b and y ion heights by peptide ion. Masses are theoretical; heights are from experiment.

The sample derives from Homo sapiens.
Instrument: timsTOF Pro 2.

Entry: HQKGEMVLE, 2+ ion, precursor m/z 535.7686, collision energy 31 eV
261.145	40	y2
266.125	57	b2
451.241	31	b4
580.284	100	b5
711.324	52	b6
810.393	44	b7
933.471	14	y8

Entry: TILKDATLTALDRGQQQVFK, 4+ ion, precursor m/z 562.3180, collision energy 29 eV
294.181	38	y2
321.695	60	b6++
393.250	14	y3
479.284	15	b9++
495.778	37	y8++
521.308	28	y4
553.291	16	y9++
571.345	12	b5
609.833	39	y10++
642.382	55	b6
645.352	100	y11++
649.367	15	y5
695.875	20	y12++
743.430	39	b7
752.418	39	y13++
838.460	63	y15++
856.514	10	b8
895.973	35	y16++
1105.575	18	y9

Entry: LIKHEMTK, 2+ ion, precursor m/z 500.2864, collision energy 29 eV
379.201	100	y3
492.329	76	b4
508.244	70	y4
621.372	83	b5
645.302	52	y5
773.397	74	y6
886.482	77	y7

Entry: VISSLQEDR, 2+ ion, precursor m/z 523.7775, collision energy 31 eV
213.160	1	b2
290.146	5	y2
300.192	2	b3
387.224	1	b4
419.188	4	y3
500.308	1	b5
547.247	14	y4
628.366	1	b6
660.331	10	y5
747.363	17	y6
757.409	1	b7
834.395	100	y7
872.436	1	b8
947.479	10	y8